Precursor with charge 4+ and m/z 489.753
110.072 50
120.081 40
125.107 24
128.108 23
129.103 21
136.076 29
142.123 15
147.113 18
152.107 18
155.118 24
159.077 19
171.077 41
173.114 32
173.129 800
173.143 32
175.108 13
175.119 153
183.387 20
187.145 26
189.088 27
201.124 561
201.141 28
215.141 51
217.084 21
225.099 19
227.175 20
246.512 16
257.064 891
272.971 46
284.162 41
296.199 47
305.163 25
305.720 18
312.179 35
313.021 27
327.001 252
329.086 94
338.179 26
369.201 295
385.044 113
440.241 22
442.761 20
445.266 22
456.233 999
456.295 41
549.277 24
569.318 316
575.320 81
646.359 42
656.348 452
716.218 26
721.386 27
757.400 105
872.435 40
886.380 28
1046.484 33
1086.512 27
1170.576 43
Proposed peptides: {"ISLTSLHSASSN(+0.98)TSLSGHR": 0.98}
Molecular formula: C80H134N26O31; Calculated monoisotopic mass: 1954.9708 Da; Matched intensity: 64%; Cleavages seen: 10 of 18; From protein: SH3KBP1-binding protein 1 (SHKBP1, Q8TBC3); Residues: 627-645; Taxon: Homo sapiens; Observed mass: 1954.983 Da
Peak annotations: {"456.23": "y4", "173.13": "a2", "201.12": "b2", "656.35": "y6", "569.32": "y5", "369.20": "y3", "175.12": "y1", "757.40": "y7", "215.14": "internal LT", "110.07": "imm H", "296.20": "b3-H2O", "171.08": "internal TS-H2O", "872.44": "y8", "312.18": "y2", "1046.48": "y10", "189.09": "internal TS", "187.15": "internal LT-CO", "217.08": "internal N(+0.98)T", "225.10": "internal HS", "159.08": "internal SA"}

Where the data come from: Sample origin: Homo sapiens. The enzyme used for digestion was trypsin. The spectra were recorded with HCD fragmentation.